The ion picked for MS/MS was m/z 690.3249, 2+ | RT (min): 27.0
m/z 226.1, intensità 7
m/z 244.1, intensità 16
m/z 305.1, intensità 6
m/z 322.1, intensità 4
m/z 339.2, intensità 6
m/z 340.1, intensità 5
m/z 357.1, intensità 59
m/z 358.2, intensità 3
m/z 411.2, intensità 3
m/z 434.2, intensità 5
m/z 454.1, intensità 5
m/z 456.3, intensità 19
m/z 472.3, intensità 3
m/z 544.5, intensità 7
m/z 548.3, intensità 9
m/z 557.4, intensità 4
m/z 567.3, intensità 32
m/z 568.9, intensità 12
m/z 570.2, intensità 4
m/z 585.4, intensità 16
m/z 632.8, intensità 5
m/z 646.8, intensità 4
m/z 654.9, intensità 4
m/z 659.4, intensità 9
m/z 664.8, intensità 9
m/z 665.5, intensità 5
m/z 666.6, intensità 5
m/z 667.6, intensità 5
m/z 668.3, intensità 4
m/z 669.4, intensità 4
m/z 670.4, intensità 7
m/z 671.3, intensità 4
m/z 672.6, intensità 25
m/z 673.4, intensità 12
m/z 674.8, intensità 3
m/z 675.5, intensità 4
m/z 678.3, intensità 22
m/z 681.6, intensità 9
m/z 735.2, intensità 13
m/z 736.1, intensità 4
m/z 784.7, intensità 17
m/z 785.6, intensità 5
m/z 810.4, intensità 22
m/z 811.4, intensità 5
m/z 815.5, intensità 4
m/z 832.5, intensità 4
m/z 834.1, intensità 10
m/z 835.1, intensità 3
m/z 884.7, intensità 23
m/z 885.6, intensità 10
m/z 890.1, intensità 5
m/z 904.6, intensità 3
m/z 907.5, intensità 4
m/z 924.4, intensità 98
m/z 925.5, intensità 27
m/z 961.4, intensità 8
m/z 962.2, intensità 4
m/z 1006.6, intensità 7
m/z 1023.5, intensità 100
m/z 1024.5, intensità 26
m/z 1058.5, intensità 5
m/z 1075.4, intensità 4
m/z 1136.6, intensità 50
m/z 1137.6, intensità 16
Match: NEIVNDFNESAK (confidence 0.99)
Elemental formula: C58H90N16O23 | Calculated monoisotopic mass: 1378.6365 Da | Error: -0.9 ppm | Bonds covered: 7 of 11 | From protein: Uncharacterized lipoprotein YcdA (ycdA, O34538) | Species: Bacillus subtilis | Neutral mass: 1378.635 Da
Ions assigned:
ion	m/z
y3	305.1
y4	434.2
y5	548.3
y7	810.4
y8	924.4
y9	1023.5
y10	1136.6
y10++	568.9
b2	244.1
b3	357.1
b4	456.3
b7	832.5
b9	1075.4
y6-NH3	678.3
b2-H2O	226.1
b3-H2O	339.2
b9-NH3	1058.5
precursor-H2O++	681.6
b3 iso1	358.2
y7 iso1	811.4
y8 iso1	925.5
y9 iso1	1024.5
y10 iso1	1137.6

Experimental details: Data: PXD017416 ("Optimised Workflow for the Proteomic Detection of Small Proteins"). The biological material was derived from Bacillus subtilis subsp. subtilis str. 168. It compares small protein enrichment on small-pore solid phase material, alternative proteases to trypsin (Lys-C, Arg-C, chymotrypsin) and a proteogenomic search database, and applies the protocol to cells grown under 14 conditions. The proteins underwent trypsin digestion. Fragmentation was carried out by CID. Expect fragment mass errors of up to 0.5 m/z.